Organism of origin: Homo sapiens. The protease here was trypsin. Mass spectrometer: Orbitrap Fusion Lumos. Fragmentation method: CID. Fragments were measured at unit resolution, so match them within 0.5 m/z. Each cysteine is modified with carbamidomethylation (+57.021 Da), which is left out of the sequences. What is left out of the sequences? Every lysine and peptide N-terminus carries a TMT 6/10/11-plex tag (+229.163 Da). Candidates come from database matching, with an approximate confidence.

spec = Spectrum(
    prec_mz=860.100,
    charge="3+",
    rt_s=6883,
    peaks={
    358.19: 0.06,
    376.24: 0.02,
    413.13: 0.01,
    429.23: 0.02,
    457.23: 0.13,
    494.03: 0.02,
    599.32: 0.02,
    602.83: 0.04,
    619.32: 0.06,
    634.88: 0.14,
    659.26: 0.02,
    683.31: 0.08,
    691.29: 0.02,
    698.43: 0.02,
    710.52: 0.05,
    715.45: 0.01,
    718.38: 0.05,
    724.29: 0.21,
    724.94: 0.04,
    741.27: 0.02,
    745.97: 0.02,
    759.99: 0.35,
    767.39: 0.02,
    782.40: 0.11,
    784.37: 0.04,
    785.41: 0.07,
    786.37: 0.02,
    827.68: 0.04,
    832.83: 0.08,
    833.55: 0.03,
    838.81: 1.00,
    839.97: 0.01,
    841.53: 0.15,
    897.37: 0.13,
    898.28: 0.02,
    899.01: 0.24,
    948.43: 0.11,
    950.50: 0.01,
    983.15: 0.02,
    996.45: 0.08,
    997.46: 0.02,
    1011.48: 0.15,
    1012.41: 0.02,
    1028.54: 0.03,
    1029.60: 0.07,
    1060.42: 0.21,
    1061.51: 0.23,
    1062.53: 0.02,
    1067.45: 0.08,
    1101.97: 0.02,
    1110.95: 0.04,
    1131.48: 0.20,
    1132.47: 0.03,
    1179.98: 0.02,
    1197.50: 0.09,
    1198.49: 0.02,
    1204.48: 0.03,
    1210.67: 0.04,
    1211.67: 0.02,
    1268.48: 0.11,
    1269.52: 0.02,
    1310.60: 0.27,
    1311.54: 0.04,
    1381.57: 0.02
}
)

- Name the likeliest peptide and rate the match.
  1) QVPGSSPEWLHAYDVCM[+15.9949]K, 99%

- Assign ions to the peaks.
  y1 376.24, b2 457.23, y8++ 634.88, y3 683.31, y9++ 691.29, b5 698.43, b11++ 724.29, b12++ 759.99, y4 782.40, y10++ 784.37, b6 785.41, b6 iso1 786.37, b13-NH3++ or b13-H2O++ 832.83, b13++ 841.53, y5 897.37, y5 iso1 898.28, b14++ 899.01, b15++ 948.43, b8 1011.48, b8 iso1 1012.41, b16++ 1028.54, y6 1060.42, y16++ 1061.51, y17++ 1110.95, y7 1131.48, y7 iso1 1132.47, b9 1197.50, b9 iso1 1198.49, y8 1268.48, y8 iso1 1269.52, b10 1310.60, b10 iso1 1311.54, y9 1381.57

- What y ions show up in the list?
  y1, y3, y4, y5, y6, y7, y8, y9, y10, y16 and y17.

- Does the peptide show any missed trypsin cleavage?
  No.

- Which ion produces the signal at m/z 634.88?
  The peak at m/z 634.88 is y8++: the last 8 residues (HAYDVCMK), charge 2+.